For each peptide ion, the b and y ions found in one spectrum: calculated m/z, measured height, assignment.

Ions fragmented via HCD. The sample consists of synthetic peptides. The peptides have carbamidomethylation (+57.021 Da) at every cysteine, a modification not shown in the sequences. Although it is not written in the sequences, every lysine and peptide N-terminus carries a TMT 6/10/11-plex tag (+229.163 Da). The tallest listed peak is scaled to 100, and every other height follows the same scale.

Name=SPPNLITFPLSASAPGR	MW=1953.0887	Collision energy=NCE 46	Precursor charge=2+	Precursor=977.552
# Peak m/z	Relative	label
175.119	58	y(1)
232.140	6	y(2)
317.202	100	b(1)
329.193	77	y(3)
400.230	30	y(4)
414.255	8	b(2)
487.262	18	y(5)
511.308	1	b(3)
558.299	14	y(6)
625.351	45	b(4)
645.331	17	y(7)
738.435	29	b(5)
758.416	5	y(8)
851.519	6	b(6)
855.468	42	y(9)
952.567	5	b(7)
1002.537	16	y(10)
1103.584	23	y(11)
1216.668	9	y(12)
1329.753	4	y(13)
1443.795	3	y(14)
1540.848	3	y(15)
1637.901	3	y(16)
//

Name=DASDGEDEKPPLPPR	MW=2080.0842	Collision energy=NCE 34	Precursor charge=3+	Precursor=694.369
# Peak m/z	Relative	label
175.119	18	y(1)
272.172	7	y(2)
338.711	6	y(6) 2+
345.197	23	b(1)
369.224	34	y(3)
416.234	9	b(2)
482.309	1	y(4)
503.266	5	b(3)
517.340	42	y(7) 2+
579.361	7	y(5)
581.861	100	y(8) 2+
618.293	48	b(4)
639.374	18	y(9) 2+
675.315	4	b(5)
676.414	50	y(6)
703.346	80	b(9) 2+
732.406	56	y(11) 2+
751.872	9	b(10) 2+
789.920	3	y(12) 2+
800.399	2	b(11) 2+
804.357	7	b(6)
833.436	4	y(13) 2+
856.941	36	b(12) 2+
868.954	12	y(14) 2+
905.467	2	b(13) 2+
919.384	26	b(7)
953.994	8	b(14) 2+
1048.427	6	b(8)
//

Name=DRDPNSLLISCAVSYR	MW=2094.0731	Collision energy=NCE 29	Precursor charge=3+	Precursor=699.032
# Peak m/z	Relative	label
175.119	25	y(1)
308.666	100	b(3) 2+
514.272	50	b(7) 2+
570.814	100	b(8) 2+
627.356	75	b(9) 2+
670.872	25	b(10) 2+
842.383	75	y(7)
955.467	75	y(8)
1068.551	25	y(9)
1479.762	25	y(13)
//

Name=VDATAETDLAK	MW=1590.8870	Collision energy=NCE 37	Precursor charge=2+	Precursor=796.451
# Peak m/z	Relative	label
329.239	34	b(1)
376.276	54	y(1)
444.266	100	b(2)
447.313	38	y(2)
515.303	30	b(3)
560.397	66	y(3)
616.350	33	b(4)
675.424	14	y(4)
687.387	24	b(5)
776.472	23	y(5)
816.430	31	b(6)
905.514	14	y(6)
917.478	9	b(7)
976.551	16	y(7)
1032.505	68	b(8)
1077.599	13	y(8)
1145.589	19	b(9)
1148.636	21	y(9)
1216.626	14	b(10)
1263.663	18	y(10)
//

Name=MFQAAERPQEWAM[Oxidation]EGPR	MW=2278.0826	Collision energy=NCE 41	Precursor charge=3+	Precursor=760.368
# Peak m/z	Relative	label
165.100	8	y(3) 2+
175.119	38	y(1)
272.172	14	y(2)
329.193	100	y(3)
361.211	48	b(1)
458.236	20	y(4)
496.219	2	y(8) 2+
508.279	34	b(2)
532.281	15	b(7) 2+
605.271	2	y(5)
636.338	54	b(3)
644.837	7	b(9) 2+
676.308	2	y(6)
707.375	46	b(4)
709.358	37	b(10) 2+
778.412	28	b(5)
802.398	22	b(11) 2+
837.917	24	b(12) 2+
862.388	2	y(7)
907.455	21	b(6)
911.434	2	b(13) 2+
991.430	1	y(8)
1063.556	2	b(7)
1216.542	3	y(10)
1417.710	3	b(10)
//

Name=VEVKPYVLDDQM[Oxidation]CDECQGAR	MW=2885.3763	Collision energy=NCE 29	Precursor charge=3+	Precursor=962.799
# Peak m/z	Relative	label
175.119	19	y(1)
303.178	9	y(3)
329.239	23	b(1)
431.236	7	y(4)
457.807	52	b(4) 2+
458.281	32	b(2)
506.334	4	b(5) 2+
557.350	16	b(3)
587.865	43	b(6) 2+
591.267	17	y(5)
637.400	67	b(7) 2+
693.942	37	b(8) 2+
720.309	54	y(6)
751.455	82	b(9) 2+
808.969	100	b(10) 2+
835.336	9	y(7)
872.998	32	b(11) 2+
914.608	13	b(4)
946.516	6	b(12) 2+
995.367	22	y(8)
1084.044	12	b(14) 2+
1142.402	5	y(9)
1148.566	7	b(15) 2+
1165.524	3	y(17) 2+
1174.724	4	b(6)
1270.461	12	y(10)
1273.792	7	b(7)
1356.640	9	b(19) 2+
1385.488	17	y(11)
1386.876	4	b(8)
1500.515	11	y(12)
1613.599	8	y(13)
1972.783	5	y(16)
//

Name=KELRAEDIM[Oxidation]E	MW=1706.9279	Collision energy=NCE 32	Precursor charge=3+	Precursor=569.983
# Peak m/z	Relative	label
148.060	18	y(1)
294.218	3	b(1) 2+
295.096	12	y(2)
358.739	8	b(2) 2+
408.180	1	y(3)
415.281	1	b(3) 2+
493.332	3	b(4) 2+
528.850	1	b(5) 2+
593.371	4	b(6) 2+
650.885	100	b(7) 2+
707.427	35	b(8) 2+
716.471	4	b(2)
780.945	10	b(9) 2+
//

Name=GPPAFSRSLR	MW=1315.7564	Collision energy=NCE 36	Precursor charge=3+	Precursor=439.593
# Peak m/z	Relative	label
175.119	62	y(1)
266.172	1	y(4) 2+
287.192	100	b(1)
288.203	14	y(2)
309.688	4	y(5) 2+
375.235	23	y(3)
383.222	4	y(6) 2+
384.244	47	b(2)
418.741	2	y(7) 2+
467.267	13	y(8) 2+
471.772	13	b(7) 2+
481.297	2	b(3)
515.288	18	b(8) 2+
515.793	42	y(9) 2+
531.336	1	y(4)
552.334	78	b(4)
571.830	20	b(9) 2+
618.368	2	y(5)
699.403	9	b(5)
765.437	2	y(6)
786.435	2	b(6)
836.474	2	y(7)
933.526	11	y(8)
//

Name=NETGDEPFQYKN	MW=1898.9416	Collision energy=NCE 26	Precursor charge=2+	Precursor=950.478
# Peak m/z	Relative	label
344.213	9	b(1)
473.256	19	b(2)
490.319	13	y(2)
574.303	12	b(3)
631.325	5	b(4)
653.382	13	y(3)
746.352	86	b(5)
781.441	7	y(4)
875.394	50	b(6)
884.451	100	b(11) 2+
1025.562	52	y(6)
1119.516	10	b(8)
1154.604	62	y(7)
1269.631	5	y(8)
1326.653	17	y(9)
1410.637	12	b(10)
1427.700	17	y(10)
1556.743	6	y(11)
//

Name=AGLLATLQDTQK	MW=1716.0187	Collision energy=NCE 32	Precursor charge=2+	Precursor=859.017
# Peak m/z	Relative	label
301.207	39	b(1)
358.229	31	b(2)
376.276	52	y(1)
471.313	85	b(3)
504.334	21	y(2)
584.397	79	b(4)
605.382	100	y(3)
655.434	57	b(5)
720.409	27	y(4)
756.482	37	b(6)
848.468	30	y(5)
869.566	17	b(7)
961.552	22	y(6)
997.624	12	b(8)
1062.599	29	y(7)
1112.651	35	b(9)
1133.636	31	y(8)
1213.699	5	b(10)
1246.720	18	y(9)
1341.758	6	b(11)
1359.804	7	y(10)
1416.826	11	y(11)
//

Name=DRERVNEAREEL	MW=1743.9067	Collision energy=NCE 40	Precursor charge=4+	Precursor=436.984
# Peak m/z	Relative	label
132.102	95	y(1)
251.153	35	b(2) 2+
262.819	38	b(4) 3+
295.842	10	b(5) 3+
315.674	18	b(3) 2+
333.856	27	b(6) 3+
345.197	100	b(1)
376.870	83	b(7) 3+
400.549	50	b(8) 3+
443.259	40	b(5) 2+
467.580	22	y(11) 3+
500.280	20	b(6) 2+
546.288	15	y(4)
558.294	12	y(9) 2+
564.802	40	b(7) 2+
600.320	77	b(8) 2+
617.325	65	y(5)
630.341	15	b(3)
746.368	15	y(6)
860.411	20	y(7)
//

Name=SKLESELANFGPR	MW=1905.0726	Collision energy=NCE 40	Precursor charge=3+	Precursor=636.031
# Peak m/z	Relative	label
175.119	18	y(1)
272.172	9	y(2)
317.202	13	b(1)
329.193	15	y(3)
337.734	15	b(2) 2+
394.276	11	b(3) 2+
458.797	34	b(4) 2+
476.262	14	y(4)
502.313	17	b(5) 2+
566.834	100	b(6) 2+
590.305	12	y(5)
623.376	58	b(7) 2+
658.895	46	b(8) 2+
661.342	22	y(6)
674.460	2	b(2)
715.916	40	b(9) 2+
774.426	26	y(7)
787.544	1	b(3)
789.451	3	b(10) 2+
795.446	9	y(12) 2+
817.961	3	b(11) 2+
866.488	11	b(12) 2+
903.468	10	y(8)
916.587	3	b(4)
990.500	28	y(9)
1003.619	2	b(5)
1119.543	16	y(10)
1132.661	5	b(6)
1232.627	12	y(11)
1245.745	2	b(7)
1316.783	1	b(8)
//

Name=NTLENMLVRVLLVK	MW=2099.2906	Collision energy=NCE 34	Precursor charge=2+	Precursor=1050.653
# Peak m/z	Relative	label
344.213	28	b(1)
376.276	100	y(1)
445.261	20	b(2)
475.344	26	y(2)
558.345	14	b(3)
588.428	18	y(3)
650.441	4	y(9) 2+
650.866	6	b(9) 2+
687.387	18	b(4)
700.400	4	b(10) 2+
701.512	10	y(4)
707.462	27	y(10) 2+
756.942	11	b(11) 2+
800.581	7	y(5)
801.430	12	b(5)
813.484	22	b(12) 2+
828.526	6	y(12) 2+
863.018	21	b(13) 2+
879.050	8	y(13) 2+
932.471	8	b(6)
956.682	7	y(6)
1045.555	9	b(7)
1144.623	5	b(8)
1413.918	8	y(10)
1542.960	5	y(11)
1725.029	6	b(13)
//